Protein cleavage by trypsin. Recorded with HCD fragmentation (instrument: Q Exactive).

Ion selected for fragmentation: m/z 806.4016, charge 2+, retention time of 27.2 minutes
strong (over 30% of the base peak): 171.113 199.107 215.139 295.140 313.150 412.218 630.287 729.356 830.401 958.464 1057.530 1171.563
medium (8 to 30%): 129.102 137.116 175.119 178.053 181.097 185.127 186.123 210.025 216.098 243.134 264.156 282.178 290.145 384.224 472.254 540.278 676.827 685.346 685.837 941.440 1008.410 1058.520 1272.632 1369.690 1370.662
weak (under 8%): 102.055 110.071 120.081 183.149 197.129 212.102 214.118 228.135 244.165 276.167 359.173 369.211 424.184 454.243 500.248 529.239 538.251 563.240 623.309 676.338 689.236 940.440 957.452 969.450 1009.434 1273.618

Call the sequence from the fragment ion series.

For precursor m/z 806.4016 and charge 2+: neutral mass 1610.789 Da.

In the y series, reading runs from the C-terminus and begins at water plus a proton (19.018):
y1 185.127: +166.109 = R(+10.01)
y2 282.178: +97.051 = P
y3 369.211: +87.033 = S
y4 529.239: +160.028 = C(+57.02)
y5 630.287: +101.048 = T
y6 729.356: +99.069 = V
y7 830.401: +101.045 = T
y8 958.464: +128.063 = Q
y9 1057.530: +99.066 = V
y10 1171.563: +114.033 = N
The gap from the last y ion to the whole peptide (MH+) is 440.23, which corresponds to a gap, left open

Together the steps give [gap 440.23]NVQTVTC(cam)SPR(+10), with each open stretch written as its mass.

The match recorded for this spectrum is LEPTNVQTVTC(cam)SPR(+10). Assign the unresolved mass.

440.23 Da is LEPT, whose residues add up to 440.227.
Total: 1610.796 Da calculated, 1610.789 Da from the precursor.

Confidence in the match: near certain
Identified fragments: 102.055 = Imm-E, 171.113 = int. PT-CO, 181.097 = int. PT-H2O, 185.127 = y(1), 186.123 = int. NV-CO, 199.107 = int. PT, 214.118 = int. NV, 215.139 = a(2), 216.098 = int. TN, 228.135 = int. VQ, 243.134 = b(2), 282.178 = y(2), 295.140 = int. PTN-H2O, 313.150 = int. PTN, 369.211 = y(3), 412.218 = int. PTNV, 529.239 = y(4), 538.251 = b(5)-NH3, 540.278 = int. PTNVQ, 630.287 = y(5), 676.338 = y(12)-H2O 2+, 676.827 = y(12)-NH3 2+, 685.346 = y(12) 2+, 729.356 = y(6), 830.401 = y(7), 940.440 = y(8)-H2O, 941.440 = y(8)-NH3, 958.464 = y(8), 1057.530 = y(9), 1171.563 = y(10), 1272.632 = y(11), 1369.690 = y(12)